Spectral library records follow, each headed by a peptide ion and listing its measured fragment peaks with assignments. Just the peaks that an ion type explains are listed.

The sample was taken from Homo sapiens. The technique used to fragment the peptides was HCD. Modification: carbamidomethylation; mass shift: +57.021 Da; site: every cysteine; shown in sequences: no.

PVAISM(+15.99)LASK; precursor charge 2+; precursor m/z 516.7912
{129.10, 14} [y1-H2O] {130.09, 7} [y1-NH3] {147.11, 11} [y1]
{169.13, 100} [a2] {197.13, 43} [b2] {216.14, 1} [y2-H2O]
{234.14, 5} [y2] {235.08, 1} [int SM(+15.99)] {268.17, 28} [b3]
{305.18, 3} [y3] {348.16, 3} [int ISM(+15.99)] {418.26, 6} [y4]
{419.19, 3} [int AISM(+15.99)] {468.28, 2} [b5] {501.31, 2} [y5-CH4SO]
{588.33, 14} [y6-CH4SO] {615.32, 1} [b6] {652.33, 18} [y6]
{701.42, 12} [y7-CH4SO] {765.42, 11} [y7] {772.46, 52} [y8-CH4SO]
{818.45, 2} [y8-H2O] {836.45, 46} [y8] {871.52, 7} [y9-CH4SO]
{935.53, 7} [y9]
Match confidence: confident, 99%